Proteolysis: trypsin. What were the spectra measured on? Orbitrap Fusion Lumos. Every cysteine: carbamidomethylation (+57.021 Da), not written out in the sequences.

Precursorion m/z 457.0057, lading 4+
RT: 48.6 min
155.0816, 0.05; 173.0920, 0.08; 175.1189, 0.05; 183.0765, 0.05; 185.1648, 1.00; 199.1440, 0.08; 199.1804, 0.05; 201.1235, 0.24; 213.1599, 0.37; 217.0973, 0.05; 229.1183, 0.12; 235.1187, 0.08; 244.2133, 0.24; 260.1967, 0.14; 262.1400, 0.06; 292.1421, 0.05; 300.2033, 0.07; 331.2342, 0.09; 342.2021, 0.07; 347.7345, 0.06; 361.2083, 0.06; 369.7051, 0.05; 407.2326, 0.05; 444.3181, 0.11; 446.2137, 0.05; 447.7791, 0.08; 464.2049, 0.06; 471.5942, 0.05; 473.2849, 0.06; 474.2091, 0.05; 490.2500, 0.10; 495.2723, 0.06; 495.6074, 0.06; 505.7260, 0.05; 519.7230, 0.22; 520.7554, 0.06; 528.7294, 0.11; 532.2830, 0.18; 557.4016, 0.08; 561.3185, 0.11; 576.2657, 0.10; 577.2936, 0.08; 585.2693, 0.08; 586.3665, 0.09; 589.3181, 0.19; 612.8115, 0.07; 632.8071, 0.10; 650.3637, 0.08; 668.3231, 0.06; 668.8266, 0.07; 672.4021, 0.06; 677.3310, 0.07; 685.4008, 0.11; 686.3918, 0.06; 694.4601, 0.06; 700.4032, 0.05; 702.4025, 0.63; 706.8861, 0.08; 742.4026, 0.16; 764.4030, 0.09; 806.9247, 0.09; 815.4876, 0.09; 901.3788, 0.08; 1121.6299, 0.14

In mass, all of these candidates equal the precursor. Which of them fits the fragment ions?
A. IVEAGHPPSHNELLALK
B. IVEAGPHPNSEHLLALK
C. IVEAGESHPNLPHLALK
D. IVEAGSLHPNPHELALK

Answer B: IVEAGPHPNSEHLLALK. Compare the matched b and y ions: 13 for A, 15 for B, 10 for C and 10 for D.

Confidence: 99%
Peaks accounted for:
185.1648 → a2
213.1599 → b2
260.1967 → y2
292.1421 → int. GPH
331.2342 → y3
342.2021 → b3
347.7345 → y6++
444.3181 → y4
446.2137 → int. PHPN
471.5942 → y13+++
495.2723 → y14+++
495.6074 → y14+++ iso1
557.4016 → y5
561.3185 → y10++
694.4601 → y6
706.8861 → y13++
742.4026 → y14++
806.9247 → y15++
1121.6299 → y10
Further peaks fit a co-eluting peptide: VIIVEVDK, 2+, precursor 457.78. Ions: y2 262.1400, y3 361.2083, y4 490.2500, y5 589.3181, y6 702.4025, y7 815.4876